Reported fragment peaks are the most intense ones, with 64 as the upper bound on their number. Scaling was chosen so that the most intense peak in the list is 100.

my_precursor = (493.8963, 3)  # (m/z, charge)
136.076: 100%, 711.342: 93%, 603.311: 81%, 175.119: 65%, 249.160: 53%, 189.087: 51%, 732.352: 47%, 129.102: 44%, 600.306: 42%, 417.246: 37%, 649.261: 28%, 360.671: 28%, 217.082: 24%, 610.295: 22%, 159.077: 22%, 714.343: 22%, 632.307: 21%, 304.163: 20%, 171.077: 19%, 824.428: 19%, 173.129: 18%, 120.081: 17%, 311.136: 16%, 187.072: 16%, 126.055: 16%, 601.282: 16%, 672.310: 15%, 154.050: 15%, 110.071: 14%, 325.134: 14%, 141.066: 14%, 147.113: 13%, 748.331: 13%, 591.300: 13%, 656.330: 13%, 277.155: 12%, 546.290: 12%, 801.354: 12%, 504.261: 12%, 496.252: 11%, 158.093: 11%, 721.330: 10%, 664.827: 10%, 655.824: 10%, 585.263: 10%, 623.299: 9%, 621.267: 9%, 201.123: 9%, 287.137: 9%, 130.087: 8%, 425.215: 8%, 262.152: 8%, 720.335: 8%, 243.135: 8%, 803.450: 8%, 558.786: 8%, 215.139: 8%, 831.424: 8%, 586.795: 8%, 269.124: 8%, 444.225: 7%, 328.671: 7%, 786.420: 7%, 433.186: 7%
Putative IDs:
1. SEM[Oxidation]REVEGELER - 0.99
Mods: oxidation on M3; Formula: C58H98N18O25S; Calculated mass: 1478.6671 Da; Mass error: -0.0 ppm; Bond coverage: 9 of 11; Protein match: Laminin subunit gamma-2 (LAMC2, Q13753); Protein positions: 1051-1062; Order taken from the database: S1-E2, R4-E5
Ions assigned: 175.119 y1 | 304.163 y2 | 417.246 y3 | 546.290 y4 | 603.311 y5 | 732.352 y6 | 831.424 y7 | 558.786 y9 2+ | 632.307 y10 2+ | 217.082 b2 | 649.261 b5 | 325.134 b5 2+ | 748.331 b6 | 158.093 y1-NH3 | 287.137 y2-NH3 | 714.343 y6-H2O | 600.306 y10-CH4SO 2+ | 623.299 y10-H2O 2+ | 585.263 b5-CH4SO | 189.087 a2 | 621.267 a5 | 720.335 a6 | 433.186 int(EM[Oxidation]R)

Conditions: The sample originates from Homo sapiens. Experimental condition: material: integrin adhesion complexes from keratinocytes; time: 72 h culture; extract: DTBP-crosslinked integrin adhesion complex isolation, in-gel trypsin digestion. Cleavage enzyme: trypsin. The measurements were made on Q Exactive HF.